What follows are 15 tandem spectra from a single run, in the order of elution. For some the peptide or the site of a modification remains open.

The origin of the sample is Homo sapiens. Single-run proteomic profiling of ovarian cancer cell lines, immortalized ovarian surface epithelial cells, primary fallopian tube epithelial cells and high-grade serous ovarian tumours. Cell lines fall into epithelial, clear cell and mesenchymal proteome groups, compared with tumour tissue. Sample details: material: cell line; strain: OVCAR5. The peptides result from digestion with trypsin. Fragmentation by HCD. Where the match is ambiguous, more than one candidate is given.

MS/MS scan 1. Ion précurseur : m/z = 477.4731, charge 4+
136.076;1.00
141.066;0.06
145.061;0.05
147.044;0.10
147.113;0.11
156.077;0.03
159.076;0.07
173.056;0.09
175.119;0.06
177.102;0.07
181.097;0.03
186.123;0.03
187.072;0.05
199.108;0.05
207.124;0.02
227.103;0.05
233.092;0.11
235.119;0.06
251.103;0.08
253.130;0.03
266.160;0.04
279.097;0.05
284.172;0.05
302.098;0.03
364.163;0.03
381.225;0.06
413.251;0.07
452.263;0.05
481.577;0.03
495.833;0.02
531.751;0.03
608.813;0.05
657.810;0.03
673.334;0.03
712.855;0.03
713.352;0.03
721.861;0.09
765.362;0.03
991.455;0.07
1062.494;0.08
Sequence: YN(+0.98)GEPEHIERNDAPHK
Estimated confidence: high, 99%
Modifications: deamidation on N2
Formula: C81H119N25O29
Intensity explained: 72%
Precursor neutral mass: 1905.863 Da
Fragment annotation: y1 147.113; y2 284.172; y3 381.225; y4 452.263; y10^2 608.813; y11^2 673.334; y12^2 721.861; y12^3 481.577; b2 279.097; y2-H2O 266.160; y12-H2O^2 712.855; y12-NH3^2 713.352; a2 251.103; int N(+0.98)G-CO 145.061; int GE-CO 159.076; int N(+0.98)G 173.056; int GE 187.072; int EP-CO 199.108; int PH-CO 207.124; int EP 227.103; int PH 235.119; int N(+0.98)GE 302.098; int PEH 364.163; immonium Y 136.076

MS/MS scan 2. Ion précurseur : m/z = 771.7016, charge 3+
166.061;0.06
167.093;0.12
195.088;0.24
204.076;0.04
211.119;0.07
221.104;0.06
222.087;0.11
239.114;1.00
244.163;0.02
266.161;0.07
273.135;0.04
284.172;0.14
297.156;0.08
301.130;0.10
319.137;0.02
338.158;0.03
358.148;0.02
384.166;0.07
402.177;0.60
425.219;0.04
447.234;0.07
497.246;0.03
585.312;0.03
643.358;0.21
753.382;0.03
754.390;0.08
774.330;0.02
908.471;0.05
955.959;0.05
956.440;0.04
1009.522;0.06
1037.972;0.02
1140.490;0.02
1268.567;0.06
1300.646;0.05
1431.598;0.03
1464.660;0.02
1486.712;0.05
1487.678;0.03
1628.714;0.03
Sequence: THYPAQQGEYQTHQPVYHK via the M+1 peak
Estimated confidence: fairly high, 90%
Modifications: none
Formula: C104H146N30O31
Intensity explained: 73%
Precursor neutral mass: 2312.083 Da (M+1 peak)
Fragment annotation: y2 284.172; y3 447.234; y5 643.358; y7 908.471; y8 1009.522; y10 1300.646; y12 1486.712; y16^2 955.959; b2 239.114; b3 402.177; y2-H2O 266.161; y6-NH3 754.390; b2-H2O 221.104; b3-H2O 384.166; a2 211.119; int HY-CO 273.135; int PAQ 297.156; int HY 301.130

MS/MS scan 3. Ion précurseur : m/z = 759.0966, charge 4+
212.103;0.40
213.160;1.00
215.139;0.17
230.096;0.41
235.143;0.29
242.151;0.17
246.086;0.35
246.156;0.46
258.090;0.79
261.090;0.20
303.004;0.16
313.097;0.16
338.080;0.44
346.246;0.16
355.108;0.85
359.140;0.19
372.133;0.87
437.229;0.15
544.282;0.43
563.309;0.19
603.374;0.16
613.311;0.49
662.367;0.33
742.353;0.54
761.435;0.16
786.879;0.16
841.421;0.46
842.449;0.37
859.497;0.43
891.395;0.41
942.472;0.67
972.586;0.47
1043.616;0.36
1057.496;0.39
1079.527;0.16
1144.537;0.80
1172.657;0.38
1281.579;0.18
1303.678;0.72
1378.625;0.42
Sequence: NPC(+57.02)PTPPYHHQMPPPHSDTVEFYQR via the M+1 peak
Estimated confidence: fairly high, 90%
Modifications: carbamidomethylation on C3
Formula: C135H190N38O39S2
Intensity explained: 40%
Precursor neutral mass: 3032.357 Da (M+1 peak)
Fragment annotation: y4 613.311; y5 742.353; y6 841.421; y7 942.472; y8 1057.496; y9 1144.537; y10 1281.579; y11 1378.625; y13^2 786.879; b2 212.103; b3 372.133; b3-NH3 355.108; int C(+57.02)PT 359.140

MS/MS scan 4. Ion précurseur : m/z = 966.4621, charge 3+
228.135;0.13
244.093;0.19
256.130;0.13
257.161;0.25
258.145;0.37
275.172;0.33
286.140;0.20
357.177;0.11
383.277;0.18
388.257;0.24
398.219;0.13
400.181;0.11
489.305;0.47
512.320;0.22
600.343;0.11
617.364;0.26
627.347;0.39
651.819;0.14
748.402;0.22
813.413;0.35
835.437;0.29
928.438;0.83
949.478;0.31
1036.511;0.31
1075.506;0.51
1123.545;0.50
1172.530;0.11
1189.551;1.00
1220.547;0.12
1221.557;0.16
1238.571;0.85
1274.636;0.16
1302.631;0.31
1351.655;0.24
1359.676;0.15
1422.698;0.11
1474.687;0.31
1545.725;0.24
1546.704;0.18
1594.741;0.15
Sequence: RLLEDGEDFNLGDALDSSNSMQTIQK via the M+1 peak
Estimated confidence: fairly high, 90%
Modifications: none
Formula: C120H194N34O47S
Intensity explained: 91%
Precursor neutral mass: 2896.364 Da (M+1 peak)
Fragment annotation: y2 275.172; y3 388.257; y4 489.305; y5 617.364; y6 748.402; y7 835.437; y8 949.478; y9 1036.511; y10 1123.545; y11 1238.571; y12 1351.655; y13 1422.698; y15 1594.741; b3 383.277; b4 512.320; b5 627.347; b7 813.413; b8 928.438; b9 1075.506; b10 1189.551; b11 1302.631; b11^2 651.819; b13 1474.687; b14 1545.725; y2-H2O 257.161; y2-NH3 258.145; b10-NH3 1172.530; a11 1274.636; int NL 228.135; int GDA 244.093; int LGD 286.140; int LGDA 357.177; int NLGD 400.181

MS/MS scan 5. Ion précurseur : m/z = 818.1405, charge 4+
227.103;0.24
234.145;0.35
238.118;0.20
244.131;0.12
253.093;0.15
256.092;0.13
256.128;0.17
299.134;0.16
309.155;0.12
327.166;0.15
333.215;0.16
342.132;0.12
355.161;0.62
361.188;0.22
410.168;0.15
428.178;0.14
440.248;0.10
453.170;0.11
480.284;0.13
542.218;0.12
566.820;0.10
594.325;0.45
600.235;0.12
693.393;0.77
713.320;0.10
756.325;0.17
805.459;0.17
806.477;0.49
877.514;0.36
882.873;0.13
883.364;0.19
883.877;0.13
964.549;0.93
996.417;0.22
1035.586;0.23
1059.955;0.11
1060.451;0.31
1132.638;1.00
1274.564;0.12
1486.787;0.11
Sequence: QGSATDNVC(+57.02)HLFAEHDPEQPASAIVNFVSK via the M+1 peak
Estimated confidence: fairly high, 85%
Modifications: carbamidomethylation on C9
Formula: C141H214N40O48S
Intensity explained: 88%
Precursor neutral mass: 3268.533 Da (M+1 peak)
Fragment annotation: y2 234.145; y3 333.215; y4 480.284; y5 594.325; y6 693.393; y7 806.477; y8 877.514; y9 964.549; y10 1035.586; y11 1132.638; y11^2 566.820; y14 1486.787; b3-NH3 256.092; b5-NH3 428.178; b6-H2O 542.218; b8-NH3 756.325; b16-H2O^2 882.873; b16-NH3^2 883.364; b18-NH3^2 996.417; b19-H2O^2 1059.955; b19-NH3^2 1060.451; int PE 227.103; int PAS-H2O 238.118; int HD 253.093; int PAS 256.128; int PASA 327.166; int DPE 342.132; int PEQ 355.161; int VNF 361.188; int PASAI 440.248; int AEHD 453.170

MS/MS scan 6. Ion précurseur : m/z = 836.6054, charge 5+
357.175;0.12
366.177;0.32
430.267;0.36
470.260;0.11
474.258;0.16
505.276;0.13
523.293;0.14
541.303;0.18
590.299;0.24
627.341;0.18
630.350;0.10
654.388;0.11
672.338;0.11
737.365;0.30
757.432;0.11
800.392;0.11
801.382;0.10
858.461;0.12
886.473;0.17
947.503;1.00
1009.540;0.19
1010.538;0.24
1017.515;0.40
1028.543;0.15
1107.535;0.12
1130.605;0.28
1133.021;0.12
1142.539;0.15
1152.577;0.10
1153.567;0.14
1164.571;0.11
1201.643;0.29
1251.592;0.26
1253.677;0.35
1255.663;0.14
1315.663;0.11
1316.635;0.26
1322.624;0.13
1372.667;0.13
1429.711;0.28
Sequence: EHVIDAFRPDVTSSSFQRPVNDMNIASGC(+57.02)PLFC(+57.02)PVSK via the M+1 peak
Estimated confidence: medium, 75%
Not ruled out: EHVIDAFRPDVTSSSFQRPVN(+0.98)DMNIASGC(+57.02)PLFC(+57.02)PVSK [very low, 5%]; EHVIDAFRPDVTSSSFQRPVNDMN(+0.98)IASGC(+57.02)PLFC(+57.02)PVSK [very low, 5%]
Precursor neutral mass: 4177.991 Da (M+1 peak)
Fragment annotation under the best match: y4 430.267; y5 590.299; y6 737.365; y8 947.503; y8^2 474.258; y9 1107.535; y10 1164.571; y11 1251.592; y12 1322.624; b3 366.177

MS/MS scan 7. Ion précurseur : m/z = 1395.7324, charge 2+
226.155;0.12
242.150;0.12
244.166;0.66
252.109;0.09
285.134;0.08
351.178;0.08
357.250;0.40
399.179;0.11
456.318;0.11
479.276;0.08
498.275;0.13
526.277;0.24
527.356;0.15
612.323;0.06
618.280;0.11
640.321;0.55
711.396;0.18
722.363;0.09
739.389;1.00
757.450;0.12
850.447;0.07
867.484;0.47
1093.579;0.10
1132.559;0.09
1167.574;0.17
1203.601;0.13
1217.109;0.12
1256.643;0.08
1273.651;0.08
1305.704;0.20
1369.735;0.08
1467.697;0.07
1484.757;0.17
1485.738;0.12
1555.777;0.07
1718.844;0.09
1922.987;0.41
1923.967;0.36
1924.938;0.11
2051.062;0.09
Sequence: IQFHNVKPEYLDAYNSLTEAVLPK via the M+1 peak
Estimated confidence: fairly high, 90%
Modifications: none
Formula: C129H197N31O38
Intensity explained: 85%
Precursor neutral mass: 2789.450 Da (M+1 peak)
Fragment annotation: y2 244.166; y3 357.250; y4 456.318; y5 527.356; y7 757.450; y12 1305.704; y17 1922.987; y18 2051.062; b2 242.150; b4 526.277; b5 640.321; b6 739.389; b7 867.484; b9 1093.579; b10 1256.643; b11 1369.735; b12 1484.757; b14 1718.844; b20^2 1167.574; b21^2 1217.109; b22^2 1273.651; y2-H2O 226.155; b6-NH3 722.363; a5 612.323; a6 711.396; int HN 252.109; int FH 285.134; int HNV 351.178; int FHN 399.179; int HNVK 479.276; int PEYLD 618.280

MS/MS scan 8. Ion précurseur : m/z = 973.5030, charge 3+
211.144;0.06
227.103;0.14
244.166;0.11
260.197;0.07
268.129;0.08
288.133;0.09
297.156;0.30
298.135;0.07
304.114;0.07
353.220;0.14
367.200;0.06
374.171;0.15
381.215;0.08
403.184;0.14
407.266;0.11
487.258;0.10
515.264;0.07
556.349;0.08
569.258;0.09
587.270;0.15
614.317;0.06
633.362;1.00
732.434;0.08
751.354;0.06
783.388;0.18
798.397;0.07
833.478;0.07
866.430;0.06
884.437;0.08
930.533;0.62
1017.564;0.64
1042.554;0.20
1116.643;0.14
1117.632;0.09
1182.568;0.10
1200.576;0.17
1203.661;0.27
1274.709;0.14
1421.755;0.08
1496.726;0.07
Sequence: VSESPSPVTTNTPAQFASVSPTVPEFLK via the M+1 peak
Estimated confidence: fairly high, 90%
Modifications: none
Formula: C131H205N31O44
Intensity explained: 82%
Precursor neutral mass: 2917.487 Da (M+1 peak)
Fragment annotation: y2 260.197; y3 407.266; y5 633.362; y6 732.434; y7 833.478; y8 930.533; y9 1017.564; y10 1116.643; y11 1203.661; y12 1274.709; y13 1421.755; b4 403.184; b6 587.270; b8 783.388; b9 884.437; b12 1200.576; b15 1496.726; b6-H2O 569.258; b9-H2O 866.430; b12-H2O 1182.568; int PE 227.103; int PAQ 297.156; int SES 304.114; int PEF 374.171; int PSPV 381.215; int PEFL 487.258; int PAQFA 515.264; int PVTTNT 614.317

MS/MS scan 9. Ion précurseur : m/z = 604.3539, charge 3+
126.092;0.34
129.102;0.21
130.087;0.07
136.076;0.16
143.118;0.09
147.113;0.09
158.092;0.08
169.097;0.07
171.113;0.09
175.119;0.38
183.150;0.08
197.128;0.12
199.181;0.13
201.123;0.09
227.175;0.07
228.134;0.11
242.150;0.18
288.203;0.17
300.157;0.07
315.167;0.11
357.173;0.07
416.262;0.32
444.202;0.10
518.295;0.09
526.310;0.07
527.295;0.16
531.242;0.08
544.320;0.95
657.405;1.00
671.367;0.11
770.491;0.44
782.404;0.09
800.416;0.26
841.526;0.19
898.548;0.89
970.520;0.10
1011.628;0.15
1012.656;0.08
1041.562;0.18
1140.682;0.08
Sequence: (+42.01)-VGISSGKEIGALLQQLR
Estimated confidence: high, 99%
Modifications: acetylation on the N-terminus
Formula: C79H139N23O25
Intensity explained: 78%
Precursor neutral mass: 1810.040 Da
Fragment annotation: y1 175.119; y2 288.203; y3 416.262; y4 544.320; y5 657.405; y6 770.491; y7 841.526; y8 898.548; y9 1011.628; y10 1140.682; b7 671.367; b8 800.416; b10 970.520; b11 1041.562; y1-NH3 158.092; y4-H2O 526.310; y4-NH3 527.295; b8-H2O 782.404; a2 171.113; int LL-CO 199.181; int IS 201.123; int LL 227.175; int LQ 242.150; int EIG 300.157; int GKE 315.167

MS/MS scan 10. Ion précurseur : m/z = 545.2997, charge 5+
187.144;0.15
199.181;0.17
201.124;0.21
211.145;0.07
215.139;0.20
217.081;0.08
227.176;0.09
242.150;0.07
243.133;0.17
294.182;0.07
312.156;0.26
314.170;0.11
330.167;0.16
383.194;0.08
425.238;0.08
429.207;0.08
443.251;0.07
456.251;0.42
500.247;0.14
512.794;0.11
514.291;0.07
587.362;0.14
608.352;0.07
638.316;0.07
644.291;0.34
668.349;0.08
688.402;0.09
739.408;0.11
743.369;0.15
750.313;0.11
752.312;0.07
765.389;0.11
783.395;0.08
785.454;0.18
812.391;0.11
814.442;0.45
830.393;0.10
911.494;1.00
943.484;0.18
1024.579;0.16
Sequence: KEGNASGVSLLEALDTILPPTRPTDK
Estimated confidence: fairly high, 90%
Modifications: none
Formula: C118H200N32O41
Intensity explained: 72%
Precursor neutral mass: 2721.462 Da
Fragment annotation: y7 814.442; y8 911.494; y8^2 456.251; y9 1024.579; y9^2 512.794; b4 429.207; b5 500.247; b8 743.369; b9 830.393; b10 943.484; b9-H2O 812.391; int TI-CO 187.144; int LL-CO 199.181; int SL 201.124; int LP 211.145; int TI 215.139; int DT 217.081; int LL 227.176; int LE 243.133; int LDT-H2O 312.156; int LEA 314.170; int LDT 330.167; int SLLE 443.251

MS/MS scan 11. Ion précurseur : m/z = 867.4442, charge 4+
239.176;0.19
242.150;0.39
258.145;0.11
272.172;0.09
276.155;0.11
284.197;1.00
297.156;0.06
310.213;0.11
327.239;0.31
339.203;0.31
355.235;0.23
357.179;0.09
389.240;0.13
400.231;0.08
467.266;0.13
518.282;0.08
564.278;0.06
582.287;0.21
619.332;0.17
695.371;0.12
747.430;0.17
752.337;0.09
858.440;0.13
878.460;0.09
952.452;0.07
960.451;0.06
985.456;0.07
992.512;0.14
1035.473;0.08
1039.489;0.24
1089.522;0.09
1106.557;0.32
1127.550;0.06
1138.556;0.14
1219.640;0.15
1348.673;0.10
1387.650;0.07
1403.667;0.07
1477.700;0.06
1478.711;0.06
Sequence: LGLAPQIQDLYGKVDFTEEEINNMKTELEK via the M+1 peak
Estimated confidence: fairly high, 85%
Modifications: none
Formula: C153H245N37O52S
Intensity explained: 74%
Precursor neutral mass: 3465.748 Da (M+1 peak)
Fragment annotation: y2 276.155; y3 389.240; y4 518.282; y5 619.332; y6 747.430; y7 878.460; y8 992.512; y9 1106.557; y10 1219.640; y11 1348.673; y12 1477.700; y16^2 985.456; y19^2 1127.550; b3 284.197; b4 355.235; y2-H2O 258.145; y9-NH3 1089.522; a4 327.239; int QI 242.150; int APQ 297.156; int PQI 339.203; int IQD 357.179; int PQIQD 582.287; int PQIQDL 695.371; y12 13C 1478.711

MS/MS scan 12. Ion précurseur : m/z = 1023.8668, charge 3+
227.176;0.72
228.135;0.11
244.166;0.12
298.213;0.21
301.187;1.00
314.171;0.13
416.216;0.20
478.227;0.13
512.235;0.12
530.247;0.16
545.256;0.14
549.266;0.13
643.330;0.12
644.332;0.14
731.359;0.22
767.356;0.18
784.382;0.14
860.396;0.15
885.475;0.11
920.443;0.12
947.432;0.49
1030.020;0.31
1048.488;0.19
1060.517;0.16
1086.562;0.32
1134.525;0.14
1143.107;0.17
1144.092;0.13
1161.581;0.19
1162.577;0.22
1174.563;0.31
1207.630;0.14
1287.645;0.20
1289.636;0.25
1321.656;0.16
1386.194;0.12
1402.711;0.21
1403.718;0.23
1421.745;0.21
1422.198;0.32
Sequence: LLAENNEIISNIRDSVINLSESVEDGPK via the M+1 peak
Estimated confidence: fairly high, 90%
Modifications: none
Formula: C130H218N36O49
Intensity explained: 66%
Precursor neutral mass: 3068.579 Da (M+1 peak)
Fragment annotation: y2 244.166; y3 301.187; y4 416.216; y5 545.256; y6 644.332; y7 731.359; y8 860.396; y9 947.432; y10 1060.517; y11 1174.563; y12 1287.645; y19^2 1030.020; y20^2 1086.562; y21^2 1143.107; y22^2 1207.630; y24^2 1321.656; y25^2 1386.194; b2 227.176; b3 298.213; b7 784.382; b7-NH3 767.356; int NI 228.135; int LAE 314.171

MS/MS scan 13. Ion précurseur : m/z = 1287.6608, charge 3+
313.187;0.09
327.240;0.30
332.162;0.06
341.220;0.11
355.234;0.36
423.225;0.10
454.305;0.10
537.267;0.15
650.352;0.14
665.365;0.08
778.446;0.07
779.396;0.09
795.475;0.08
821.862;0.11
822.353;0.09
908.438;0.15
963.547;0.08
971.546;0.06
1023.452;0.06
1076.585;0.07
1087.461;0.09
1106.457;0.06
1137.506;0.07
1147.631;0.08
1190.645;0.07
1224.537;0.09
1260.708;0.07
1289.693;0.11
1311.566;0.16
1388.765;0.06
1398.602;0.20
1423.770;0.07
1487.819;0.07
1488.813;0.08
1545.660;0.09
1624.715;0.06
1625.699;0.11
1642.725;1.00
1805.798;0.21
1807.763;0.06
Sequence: LAAVVNNLNTGQVLHVVQALYPFSSSNDEELNFEK via the M+1 peak
Estimated confidence: fairly high, 90%
Modifications: none
Formula: C172H267N45O56
Intensity explained: 79%
Precursor neutral mass: 3859.961 Da (M+1 peak)
Fragment annotation: y3 423.225; y4 537.267; y5 650.352; y6 779.396; y7 908.438; y8 1023.452; y9 1137.506; y10 1224.537; y11 1311.566; y12 1398.602; y13 1545.660; y14 1642.725; y14^2 821.862; y15 1805.798; b4 355.234; b5 454.305; b8 795.475; b19^2 971.546; y14-H2O 1624.715; y14-NH3 1625.699; b7-NH3 665.365; b8-NH3 778.446; a4 327.240; int VVN 313.187; int PFS 332.162; int QVL 341.220

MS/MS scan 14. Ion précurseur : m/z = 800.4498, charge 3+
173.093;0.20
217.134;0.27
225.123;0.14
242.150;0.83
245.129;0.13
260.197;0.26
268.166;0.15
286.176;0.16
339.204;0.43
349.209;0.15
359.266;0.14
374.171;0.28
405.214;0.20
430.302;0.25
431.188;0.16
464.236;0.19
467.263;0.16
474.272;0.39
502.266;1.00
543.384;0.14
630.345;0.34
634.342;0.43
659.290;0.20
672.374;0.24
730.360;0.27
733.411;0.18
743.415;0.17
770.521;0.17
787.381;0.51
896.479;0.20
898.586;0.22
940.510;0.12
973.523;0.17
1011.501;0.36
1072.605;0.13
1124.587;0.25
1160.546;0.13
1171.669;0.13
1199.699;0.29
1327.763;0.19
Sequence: IQYPGIAQSIQSDVQNLLAVLK via the M+1 peak
Estimated confidence: fairly high, 85%
Modifications: none
Formula: C108H180N28O33
Intensity explained: 50%
Precursor neutral mass: 2398.328 Da (M+1 peak)
Fragment annotation: y2 260.197; y3 359.266; y4 430.302; y5 543.384; y7 770.521; y11 1199.699; y12 1327.763; b2 242.150; b3 405.214; b4 502.266; b6 672.374; b7 743.415; b2-NH3 225.123; a4 474.272; int PGI 268.166; int PGIA 339.204; int PGIAQ 467.263

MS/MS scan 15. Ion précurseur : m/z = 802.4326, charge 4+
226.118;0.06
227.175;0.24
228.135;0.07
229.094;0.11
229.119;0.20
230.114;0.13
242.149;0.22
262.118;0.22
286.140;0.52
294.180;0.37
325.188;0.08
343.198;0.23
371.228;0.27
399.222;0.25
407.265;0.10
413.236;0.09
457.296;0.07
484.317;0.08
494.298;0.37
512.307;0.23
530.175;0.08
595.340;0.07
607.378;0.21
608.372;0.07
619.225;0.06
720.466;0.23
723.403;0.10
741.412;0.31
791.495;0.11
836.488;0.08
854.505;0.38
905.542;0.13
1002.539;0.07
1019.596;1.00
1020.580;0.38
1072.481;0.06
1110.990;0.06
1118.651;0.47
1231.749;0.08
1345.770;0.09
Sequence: VADILTQLLQTDDSAEFNLVNNALLSIFK via the M+1 peak
Estimated confidence: fairly high, 90%
Modifications: none
Formula: C144H233N35O47
Intensity explained: 87%
Precursor neutral mass: 3205.701 Da (M+1 peak)
Fragment annotation: y2 294.180; y3 407.265; y4 494.298; y5 607.378; y6 720.466; y7 791.495; y8 905.542; y9 1019.596; y10 1118.651; y11 1231.749; y12 1345.770; b3 286.140; b4 399.222; b5 512.307; b7 741.412; b8 854.505; b6-H2O 595.340; b7-H2O 723.403; b8-H2O 836.488; a4 371.228; int IL 227.175; int NL 228.135; int NN 229.094; int DI 229.119; int TQ 230.114; int QL 242.149; int FN 262.118; int LTQ-H2O 325.188; int LTQ 343.198; int ADIL 413.236